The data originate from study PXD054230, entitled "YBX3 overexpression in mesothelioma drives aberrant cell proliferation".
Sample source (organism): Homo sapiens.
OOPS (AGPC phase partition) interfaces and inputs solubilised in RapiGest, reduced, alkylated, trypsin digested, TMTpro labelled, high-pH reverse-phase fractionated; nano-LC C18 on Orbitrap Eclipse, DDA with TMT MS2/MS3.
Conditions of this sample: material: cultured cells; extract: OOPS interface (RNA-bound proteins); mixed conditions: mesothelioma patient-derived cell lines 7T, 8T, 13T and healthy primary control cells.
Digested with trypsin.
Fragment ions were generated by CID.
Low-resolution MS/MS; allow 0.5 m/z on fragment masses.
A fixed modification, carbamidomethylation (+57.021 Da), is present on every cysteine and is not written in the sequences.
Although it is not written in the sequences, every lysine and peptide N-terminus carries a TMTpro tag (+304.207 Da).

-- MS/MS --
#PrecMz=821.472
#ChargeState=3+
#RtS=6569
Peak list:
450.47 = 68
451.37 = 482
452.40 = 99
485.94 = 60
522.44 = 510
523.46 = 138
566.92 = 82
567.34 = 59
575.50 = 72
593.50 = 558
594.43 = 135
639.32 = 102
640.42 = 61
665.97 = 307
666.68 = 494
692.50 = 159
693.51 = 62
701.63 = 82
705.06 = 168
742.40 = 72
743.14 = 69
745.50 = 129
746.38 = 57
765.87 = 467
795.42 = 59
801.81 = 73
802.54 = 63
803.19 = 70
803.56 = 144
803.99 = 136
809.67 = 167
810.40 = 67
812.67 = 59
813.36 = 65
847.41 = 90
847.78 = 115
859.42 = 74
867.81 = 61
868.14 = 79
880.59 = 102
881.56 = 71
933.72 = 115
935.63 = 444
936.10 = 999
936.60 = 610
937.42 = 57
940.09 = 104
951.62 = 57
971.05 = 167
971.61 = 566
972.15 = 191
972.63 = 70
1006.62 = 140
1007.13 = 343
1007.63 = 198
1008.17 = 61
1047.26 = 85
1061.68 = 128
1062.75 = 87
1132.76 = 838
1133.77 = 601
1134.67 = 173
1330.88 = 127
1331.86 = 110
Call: ALLDLCAAPGGWLQVAAK, probability 0.90
Mods: only the fixed ones
Molecular formula: C100[13C]14H186N24[15N]4O29S
Monoisotopic mass: 2461.4012 Da
Explained intensity: 50%
Bonds covered: 7 of 17
Taxon: Homo sapiens
Observed mass: 2461.394 Da
Order not shown by the fragments: A1-A7, P9-W12, L13-Q14
Assigned peaks: b8+ = 1132.76, b8+ M+1 = 1133.77, y3+ = 593.50, y2+ = 522.44, y1+ = 451.37, b12++ = 765.87, b15++ = 935.63, y10++ = 665.97, b16++ = 971.05, y4+ = 692.50, y5-NH3+ = 803.56, b17++ = 1006.62, y2+ M+1 = 523.46, y3+ M+1 = 594.43, b7+ = 1061.68, y10+ = 1330.88, y6+ = 933.72, y10+ M+1 = 1331.86, y1+ M+1 = 452.40, b7+ M+1 = 1062.75, b8++ = 566.92, y11++ = 701.63, y3-H2O+ = 575.50, y4+ M+1 = 693.51, b5-H2O+ = 812.67